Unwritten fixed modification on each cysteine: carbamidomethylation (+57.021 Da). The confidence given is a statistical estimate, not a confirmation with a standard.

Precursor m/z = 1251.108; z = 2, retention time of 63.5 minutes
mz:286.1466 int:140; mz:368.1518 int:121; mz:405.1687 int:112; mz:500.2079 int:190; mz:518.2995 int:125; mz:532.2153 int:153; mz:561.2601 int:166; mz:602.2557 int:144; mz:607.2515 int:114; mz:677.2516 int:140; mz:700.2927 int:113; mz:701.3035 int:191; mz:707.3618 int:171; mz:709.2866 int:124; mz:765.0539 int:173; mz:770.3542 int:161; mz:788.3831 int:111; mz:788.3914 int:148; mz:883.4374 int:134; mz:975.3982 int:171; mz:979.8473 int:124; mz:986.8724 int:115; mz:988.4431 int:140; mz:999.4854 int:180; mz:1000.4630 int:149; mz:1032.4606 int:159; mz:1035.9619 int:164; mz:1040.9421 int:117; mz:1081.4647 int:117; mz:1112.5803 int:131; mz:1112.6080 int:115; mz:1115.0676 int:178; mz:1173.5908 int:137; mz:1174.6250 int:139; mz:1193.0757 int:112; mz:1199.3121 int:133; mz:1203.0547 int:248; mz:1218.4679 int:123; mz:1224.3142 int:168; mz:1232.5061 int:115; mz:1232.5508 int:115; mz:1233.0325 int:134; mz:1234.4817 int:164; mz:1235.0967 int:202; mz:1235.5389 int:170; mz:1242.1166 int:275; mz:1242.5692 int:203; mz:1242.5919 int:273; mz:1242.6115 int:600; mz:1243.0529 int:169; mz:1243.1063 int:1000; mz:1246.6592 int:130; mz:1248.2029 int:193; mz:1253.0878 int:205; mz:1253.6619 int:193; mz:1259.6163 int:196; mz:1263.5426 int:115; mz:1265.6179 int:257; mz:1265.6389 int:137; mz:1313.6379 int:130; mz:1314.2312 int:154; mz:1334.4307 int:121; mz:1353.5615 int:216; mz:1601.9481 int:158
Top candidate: EQQNAFYEILH(+15.99)LPNLNEEQR, 0.40
Measured neutral mass: 2500.201 Da
Assigned peaks:
mz:286.1466 int:140 y2-NH3+; mz:368.1518 int:121 b3-H2O+; mz:405.1687 int:112 none; mz:500.2079 int:190 b4+; mz:518.2995 int:125 none; mz:532.2153 int:153 none; mz:561.2601 int:166 y4+; mz:602.2557 int:144 none; mz:607.2515 int:114 none; mz:677.2516 int:140 none; mz:700.2927 int:113 b6-H2O+; mz:701.3035 int:191 none; mz:707.3618 int:171 none; mz:709.2866 int:124 none; mz:765.0539 int:173 none; mz:770.3542 int:161 none; mz:788.3831 int:111 none; mz:788.3914 int:148 y6+; mz:883.4374 int:134 y14-H2O++; mz:975.3982 int:171 none; mz:979.8473 int:124 none; mz:986.8724 int:115 none; mz:988.4431 int:140 none; mz:999.4854 int:180 y8+; mz:1000.4630 int:149 none; mz:1032.4606 int:159 none; mz:1035.9619 int:164 none; mz:1040.9421 int:117 none; mz:1081.4647 int:117 none; mz:1112.5803 int:131 y9+; mz:1112.6080 int:115 none; mz:1115.0676 int:178 none; mz:1173.5908 int:137 none; mz:1174.6250 int:139 none; mz:1193.0757 int:112 none; mz:1199.3121 int:133 none; mz:1203.0547 int:248 none; mz:1218.4679 int:123 none; mz:1224.3142 int:168 none; mz:1232.5061 int:115 none; mz:1232.5508 int:115 none; mz:1233.0325 int:134 none; mz:1234.4817 int:164 none; mz:1235.0967 int:202 none; mz:1235.5389 int:170 none; mz:1242.1166 int:275 precursor-H2O++; mz:1242.5692 int:203 none; mz:1242.5919 int:273 precursor-NH3++; mz:1242.6115 int:600 precursor-H2O++ isotope; mz:1243.0529 int:169 none; mz:1243.1063 int:1000 precursor-H2O++ 2nd isotope; mz:1246.6592 int:130 none; mz:1248.2029 int:193 none; mz:1253.0878 int:205 none; mz:1253.6619 int:193 none; mz:1259.6163 int:196 none; mz:1263.5426 int:115 none; mz:1265.6179 int:257 y10+; mz:1265.6389 int:137 none; mz:1313.6379 int:130 none; mz:1314.2312 int:154 none; mz:1334.4307 int:121 none; mz:1353.5615 int:216 none; mz:1601.9481 int:158 none

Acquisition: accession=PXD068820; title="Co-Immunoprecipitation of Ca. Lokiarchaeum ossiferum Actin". Derived from Candidatus Lokiarchaeum ossiferum. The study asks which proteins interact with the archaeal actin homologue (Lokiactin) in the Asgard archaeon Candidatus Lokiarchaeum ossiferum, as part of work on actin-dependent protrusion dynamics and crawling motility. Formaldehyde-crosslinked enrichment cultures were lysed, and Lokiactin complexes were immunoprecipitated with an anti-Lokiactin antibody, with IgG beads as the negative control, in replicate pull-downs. Sample conditions: material: formaldehyde-crosslinked cell lysate; treatment: anti-Lokiactin antibody pull-down; extract: immunoprecipitation, on-bead digest. The protease here was trypsin. The instrument in this experiment was timsTOF HT.